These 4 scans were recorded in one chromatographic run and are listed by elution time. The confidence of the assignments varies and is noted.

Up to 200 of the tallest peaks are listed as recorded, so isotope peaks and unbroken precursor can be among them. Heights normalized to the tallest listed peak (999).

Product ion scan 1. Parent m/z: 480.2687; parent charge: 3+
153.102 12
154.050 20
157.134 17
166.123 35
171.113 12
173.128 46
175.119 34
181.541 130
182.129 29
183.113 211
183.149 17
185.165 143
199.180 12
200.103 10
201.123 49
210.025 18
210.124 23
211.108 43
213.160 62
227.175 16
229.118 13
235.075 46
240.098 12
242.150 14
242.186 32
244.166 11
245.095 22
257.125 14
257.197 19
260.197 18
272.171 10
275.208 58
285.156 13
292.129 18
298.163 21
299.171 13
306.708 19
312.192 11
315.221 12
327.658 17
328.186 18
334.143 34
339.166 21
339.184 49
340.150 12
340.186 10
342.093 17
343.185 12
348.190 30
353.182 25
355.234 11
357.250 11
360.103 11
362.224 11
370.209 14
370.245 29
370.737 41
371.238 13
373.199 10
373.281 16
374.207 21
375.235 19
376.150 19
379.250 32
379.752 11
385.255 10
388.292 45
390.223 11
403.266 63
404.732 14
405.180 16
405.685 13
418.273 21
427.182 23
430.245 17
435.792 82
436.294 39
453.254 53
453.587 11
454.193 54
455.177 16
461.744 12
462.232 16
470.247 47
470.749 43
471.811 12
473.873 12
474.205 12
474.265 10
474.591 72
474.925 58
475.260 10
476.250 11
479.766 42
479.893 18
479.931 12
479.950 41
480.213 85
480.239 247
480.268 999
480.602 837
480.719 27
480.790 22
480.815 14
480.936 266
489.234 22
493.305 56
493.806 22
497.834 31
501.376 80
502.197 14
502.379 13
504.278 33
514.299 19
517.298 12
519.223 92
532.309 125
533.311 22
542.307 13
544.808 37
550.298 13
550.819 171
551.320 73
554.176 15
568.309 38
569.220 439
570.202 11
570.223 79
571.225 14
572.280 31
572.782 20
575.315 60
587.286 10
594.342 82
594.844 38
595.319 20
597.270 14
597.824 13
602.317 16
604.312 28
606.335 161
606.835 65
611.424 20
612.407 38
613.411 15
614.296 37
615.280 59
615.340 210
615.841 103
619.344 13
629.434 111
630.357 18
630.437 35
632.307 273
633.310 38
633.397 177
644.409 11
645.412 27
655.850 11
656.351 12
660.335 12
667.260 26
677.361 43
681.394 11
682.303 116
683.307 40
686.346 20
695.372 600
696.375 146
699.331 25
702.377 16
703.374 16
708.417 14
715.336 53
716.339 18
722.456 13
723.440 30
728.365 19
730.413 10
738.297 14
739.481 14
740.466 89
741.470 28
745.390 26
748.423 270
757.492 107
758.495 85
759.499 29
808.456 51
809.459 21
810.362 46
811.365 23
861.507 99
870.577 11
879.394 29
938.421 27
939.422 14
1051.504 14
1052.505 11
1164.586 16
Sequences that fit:
- QVE(-h2o)DDIQQLLKK | 75%
- QVED(-h2o)DIQQLLKK | 5%
- other | 20%
Peak annotations, taking the likeliest candidate: 275.208 y(2) | 388.292 y(3) | 501.376 y(4) | 629.434 y(5) | 315.221 y(5)^2 | 757.492 y(6) | 379.250 y(6)^2 | 870.577 y(7) | 435.792 y(7)^2 | 493.305 y(8)^2 | 550.819 y(9)^2 | 606.335 y(10)^2 | 339.166 b(3) | 454.193 b(4) | 569.220 b(5) | 682.303 b(6) | 810.362 b(7) | 938.421 b(8) | 1051.504 b(9) | 1164.586 b(10) | 257.197 y(2)-18 | 612.407 y(5)-17 | 306.708 y(5)-17^2 | 740.466 y(6)-17 | 370.737 y(6)-17^2 | 542.307 y(9)-17^2 | 597.824 y(10)-17^2 | 210.124 b(2)-18 | 211.108 b(2)-17 | 474.265 parent-18^3 | 474.591 parent-17^3 | 480.268 parent^3 | 342.093 int(E(-h2o)DD) | 355.234 int(QLL) | 370.209 int(IQQ) | 455.177 int(E(-h2o)DDI) | 371.238 y(6)-17^2 iso1 | 379.752 y(6)^2 iso1 | 436.294 y(7)^2 iso1 | 474.925 parent-17^3 iso1 | 475.260 parent-17^3 iso2 | 480.602 parent^3 iso1 | 493.806 y(8)^2 iso1 | 502.379 y(4) iso1 | 551.320 y(9)^2 iso1 | 570.223 b(5) iso1 | 571.225 b(5) iso2 | 606.835 y(10)^2 iso1 | 613.411 y(5)-17 iso1 | 630.437 y(5) iso1 | 683.307 b(6) iso1 | 741.470 y(6)-17 iso1 | 758.495 y(6) iso1 | 759.499 y(6) iso2 | 811.365 b(7) iso1 | 939.422 b(8) iso1 | 1052.505 b(9) iso1

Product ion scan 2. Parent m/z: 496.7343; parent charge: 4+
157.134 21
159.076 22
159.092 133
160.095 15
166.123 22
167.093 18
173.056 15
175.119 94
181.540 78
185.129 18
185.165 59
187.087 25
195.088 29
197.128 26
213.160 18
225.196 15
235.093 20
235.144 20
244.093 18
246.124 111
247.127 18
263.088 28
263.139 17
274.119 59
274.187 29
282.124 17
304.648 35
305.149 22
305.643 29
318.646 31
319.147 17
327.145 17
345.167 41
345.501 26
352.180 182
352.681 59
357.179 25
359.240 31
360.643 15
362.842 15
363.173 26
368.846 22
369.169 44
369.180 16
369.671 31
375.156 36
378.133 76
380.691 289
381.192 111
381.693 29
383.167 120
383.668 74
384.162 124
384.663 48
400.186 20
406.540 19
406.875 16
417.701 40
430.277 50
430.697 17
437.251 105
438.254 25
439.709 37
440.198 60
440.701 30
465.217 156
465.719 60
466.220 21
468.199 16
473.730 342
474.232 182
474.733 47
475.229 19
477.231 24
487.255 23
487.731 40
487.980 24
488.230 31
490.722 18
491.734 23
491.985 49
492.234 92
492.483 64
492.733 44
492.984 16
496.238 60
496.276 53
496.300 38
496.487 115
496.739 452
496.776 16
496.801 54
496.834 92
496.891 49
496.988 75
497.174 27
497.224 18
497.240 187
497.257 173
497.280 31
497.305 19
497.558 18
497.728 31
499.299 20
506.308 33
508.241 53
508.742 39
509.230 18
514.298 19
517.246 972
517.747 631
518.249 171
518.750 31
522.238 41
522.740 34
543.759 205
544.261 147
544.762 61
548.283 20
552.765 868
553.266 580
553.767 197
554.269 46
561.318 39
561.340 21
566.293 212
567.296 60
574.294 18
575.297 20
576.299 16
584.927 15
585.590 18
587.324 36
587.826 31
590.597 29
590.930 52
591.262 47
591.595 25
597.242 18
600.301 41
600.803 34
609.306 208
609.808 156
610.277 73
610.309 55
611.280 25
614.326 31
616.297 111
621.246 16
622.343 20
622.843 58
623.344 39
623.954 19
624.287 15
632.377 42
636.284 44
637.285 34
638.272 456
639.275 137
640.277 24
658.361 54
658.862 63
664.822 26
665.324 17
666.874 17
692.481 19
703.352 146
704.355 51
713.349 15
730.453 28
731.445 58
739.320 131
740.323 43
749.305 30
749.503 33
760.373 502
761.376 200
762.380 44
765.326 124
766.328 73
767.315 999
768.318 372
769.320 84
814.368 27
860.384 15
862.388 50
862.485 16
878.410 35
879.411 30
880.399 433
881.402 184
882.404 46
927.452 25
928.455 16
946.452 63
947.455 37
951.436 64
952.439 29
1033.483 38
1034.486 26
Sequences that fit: none found

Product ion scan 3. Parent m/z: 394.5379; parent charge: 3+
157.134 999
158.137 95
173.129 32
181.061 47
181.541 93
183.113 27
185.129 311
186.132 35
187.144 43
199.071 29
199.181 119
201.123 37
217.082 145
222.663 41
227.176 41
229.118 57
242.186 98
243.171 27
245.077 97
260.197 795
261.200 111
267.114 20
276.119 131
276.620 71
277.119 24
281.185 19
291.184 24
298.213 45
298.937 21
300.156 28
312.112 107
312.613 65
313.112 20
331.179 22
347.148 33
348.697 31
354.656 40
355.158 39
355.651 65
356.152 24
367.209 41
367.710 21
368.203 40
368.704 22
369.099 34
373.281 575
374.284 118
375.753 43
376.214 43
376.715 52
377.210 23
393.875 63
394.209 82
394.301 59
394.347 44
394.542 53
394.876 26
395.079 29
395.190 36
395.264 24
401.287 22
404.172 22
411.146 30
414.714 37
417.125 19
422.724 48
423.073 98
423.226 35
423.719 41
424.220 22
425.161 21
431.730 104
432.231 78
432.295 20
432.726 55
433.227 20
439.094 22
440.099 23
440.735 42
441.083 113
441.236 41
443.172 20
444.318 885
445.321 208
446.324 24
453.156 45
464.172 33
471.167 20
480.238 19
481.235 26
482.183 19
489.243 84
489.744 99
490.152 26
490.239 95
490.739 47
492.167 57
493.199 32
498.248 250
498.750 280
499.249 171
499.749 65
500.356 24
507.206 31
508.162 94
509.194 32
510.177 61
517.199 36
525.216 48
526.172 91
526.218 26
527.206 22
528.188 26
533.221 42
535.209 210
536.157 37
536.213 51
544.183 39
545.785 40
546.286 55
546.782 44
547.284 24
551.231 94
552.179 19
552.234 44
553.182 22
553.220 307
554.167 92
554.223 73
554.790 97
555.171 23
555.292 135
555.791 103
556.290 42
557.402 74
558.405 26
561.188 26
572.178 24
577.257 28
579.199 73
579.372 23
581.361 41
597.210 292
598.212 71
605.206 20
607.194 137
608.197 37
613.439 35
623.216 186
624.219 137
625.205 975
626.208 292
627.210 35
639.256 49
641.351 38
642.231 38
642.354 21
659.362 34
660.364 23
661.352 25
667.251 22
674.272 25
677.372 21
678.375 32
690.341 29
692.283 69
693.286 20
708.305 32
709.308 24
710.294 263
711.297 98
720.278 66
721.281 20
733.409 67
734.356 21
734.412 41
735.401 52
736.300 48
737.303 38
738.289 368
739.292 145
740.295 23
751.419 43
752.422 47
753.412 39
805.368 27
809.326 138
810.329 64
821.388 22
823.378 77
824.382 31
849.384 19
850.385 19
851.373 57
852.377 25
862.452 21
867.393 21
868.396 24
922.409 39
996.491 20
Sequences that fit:
- ALDEGDIALLK plus an aluminium ion in place of three protons (+23.958 Da), site not determined | 90%
Peak annotations: 260.197 y(2) | 373.281 y(3) | 187.144 y(3)^2 | 444.318 y(4) | 222.663 y(4)^2 | 557.402 y(5) | 348.697 y(6)^2 | 753.412 y(7) | 377.210 y(7)^2 | 185.129 b(2) | 300.156 b(3) | 625.205 b(6) | 738.289 b(7) | 809.326 b(8) | 922.409 b(9) | 242.186 y(2)-18 | 243.171 y(2)-17 | 678.375 y(6)-18 | 735.401 y(7)-18 | 368.203 y(7)-18^2 | 432.726 y(8)-18^2 | 490.239 y(9)-18^2 | 607.194 b(6)-18 | 720.278 b(7)-18 | 157.134 a(2) | 597.210 a(6) | 710.294 a(7) | 199.181 int(LL-28) | 201.123 int(LD-28) | 217.082 int(DE-28) | 227.176 int(LL) | 229.118 int(LD) | 245.077 int(DE) | 298.213 int(IAL) | 441.083 int(DEGD(al)) | 158.137 a(2) iso1 | 186.132 b(2) iso1 | 261.200 y(2) iso1 | 368.704 y(7)-18^2 iso1 | 374.284 y(3) iso1 | 433.227 y(8)-18^2 iso1 | 445.321 y(4) iso1 | 446.324 y(4) iso2 | 490.739 y(9)-18^2 iso1 | 558.405 y(5) iso1 | 598.212 a(6) iso1 | 608.197 b(6)-18 iso1 | 626.208 b(6) iso1 | 627.210 b(6) iso2 | 711.297 a(7) iso1 | 721.281 b(7)-18 iso1 | 739.292 b(7) iso1 | 740.295 b(7) iso2 | 810.329 b(8) iso1

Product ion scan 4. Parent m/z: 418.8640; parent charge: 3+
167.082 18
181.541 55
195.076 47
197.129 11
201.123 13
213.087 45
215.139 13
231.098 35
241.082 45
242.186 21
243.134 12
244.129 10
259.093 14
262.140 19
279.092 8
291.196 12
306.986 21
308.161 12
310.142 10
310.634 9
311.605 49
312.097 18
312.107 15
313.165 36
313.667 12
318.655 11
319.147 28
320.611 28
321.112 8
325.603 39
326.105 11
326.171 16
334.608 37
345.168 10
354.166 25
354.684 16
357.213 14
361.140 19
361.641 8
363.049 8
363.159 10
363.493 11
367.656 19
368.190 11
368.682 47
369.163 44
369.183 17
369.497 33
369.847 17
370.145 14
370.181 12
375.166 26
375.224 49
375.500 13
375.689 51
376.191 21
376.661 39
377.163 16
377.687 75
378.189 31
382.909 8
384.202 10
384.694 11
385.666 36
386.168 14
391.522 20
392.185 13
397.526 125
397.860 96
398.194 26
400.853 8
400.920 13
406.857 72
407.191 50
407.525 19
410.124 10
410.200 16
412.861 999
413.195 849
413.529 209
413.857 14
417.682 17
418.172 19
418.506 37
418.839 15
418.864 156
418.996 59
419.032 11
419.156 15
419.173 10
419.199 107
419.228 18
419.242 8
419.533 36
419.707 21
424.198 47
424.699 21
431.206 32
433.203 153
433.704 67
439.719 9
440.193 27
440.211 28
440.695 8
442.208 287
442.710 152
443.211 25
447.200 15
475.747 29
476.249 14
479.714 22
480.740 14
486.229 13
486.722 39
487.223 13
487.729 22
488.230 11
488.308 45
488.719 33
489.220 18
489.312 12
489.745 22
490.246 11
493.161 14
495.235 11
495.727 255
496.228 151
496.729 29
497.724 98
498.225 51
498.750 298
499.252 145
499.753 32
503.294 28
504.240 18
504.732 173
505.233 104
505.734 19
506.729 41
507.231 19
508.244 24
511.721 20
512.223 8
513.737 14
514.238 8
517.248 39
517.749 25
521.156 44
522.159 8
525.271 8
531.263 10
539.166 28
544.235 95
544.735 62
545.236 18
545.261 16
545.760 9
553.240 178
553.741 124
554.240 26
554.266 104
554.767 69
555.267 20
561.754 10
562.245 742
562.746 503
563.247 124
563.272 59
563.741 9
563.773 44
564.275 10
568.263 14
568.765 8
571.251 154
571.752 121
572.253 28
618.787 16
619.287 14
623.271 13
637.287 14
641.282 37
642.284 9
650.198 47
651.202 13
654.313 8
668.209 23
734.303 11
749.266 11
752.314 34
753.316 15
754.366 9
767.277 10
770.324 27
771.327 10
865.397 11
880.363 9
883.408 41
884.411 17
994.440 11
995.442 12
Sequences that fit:
- EELEEVIKDI with a calcium ion in place of two protons (+37.947 Da); the site is not settled | 90%
Peak annotations: 375.224 y(3) | 488.308 y(4) | 754.366 y(6) | 377.687 y(6)^2 | 883.408 y(7) | 442.208 y(7)^2 | 498.750 y(8)^2 | 563.272 y(9)^2 | 259.093 b(2) | 668.209 b(5) | 767.277 b(6) | 880.363 b(7) | 504.732 b(8)^2 | 562.245 b(9)^2 | 357.213 y(3)-18 | 368.682 y(6)-18^2 | 865.397 y(7)-18 | 433.203 y(7)-18^2 | 489.745 y(8)-18^2 | 554.266 y(9)-18^2 | 241.082 b(2)-18 | 354.166 b(3)-18 | 650.198 b(5)-18 | 749.266 b(6)-18 | 495.727 b(8)-18^2 | 553.240 b(9)-18^2 | 231.098 a(2) | 412.861 parent-18^3 | 418.864 parent^3 | 215.139 int(EL-28) | 242.186 int(IK) | 243.134 int(EL) | 244.129 int(KD) | 410.124 int(LEE(ca)) | 508.244 int(E(ca)VIK) | 539.166 int(ELEE(ca)) | 369.183 y(6)-18^2 iso1 | 378.189 y(6)^2 iso1 | 413.195 parent-18^3 iso1 | 413.529 parent-18^3 iso2 | 433.704 y(7)-18^2 iso1 | 442.710 y(7)^2 iso1 | 443.211 y(7)^2 iso2 | 489.312 y(4) iso1 | 490.246 y(8)-18^2 iso1 | 496.228 b(8)-18^2 iso1 | 496.729 b(8)-18^2 iso2 | 499.252 y(8)^2 iso1 | 499.753 y(8)^2 iso2 | 505.233 b(8)^2 iso1 | 505.734 b(8)^2 iso2 | 553.741 b(9)-18^2 iso1 | 554.240 b(9)-18^2 iso2 | 554.767 y(9)-18^2 iso1 | 555.267 y(9)-18^2 iso2 | 562.746 b(9)^2 iso1 | 563.247 b(9)^2 iso2 | 563.773 y(9)^2 iso1 | 564.275 y(9)^2 iso2 | 651.202 b(5)-18 iso1 | 884.411 y(7) iso1

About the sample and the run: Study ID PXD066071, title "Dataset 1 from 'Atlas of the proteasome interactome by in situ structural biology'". Sample organism: Homo sapiens. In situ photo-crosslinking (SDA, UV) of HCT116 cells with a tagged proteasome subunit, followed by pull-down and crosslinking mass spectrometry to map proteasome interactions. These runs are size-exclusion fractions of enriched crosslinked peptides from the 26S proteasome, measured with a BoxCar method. Sample details: treatment: in situ SDA crosslinking with UV; fraction: SEC fraction 10. The enzyme used for digestion was trypsin. Instrument used: Orbitrap Eclipse.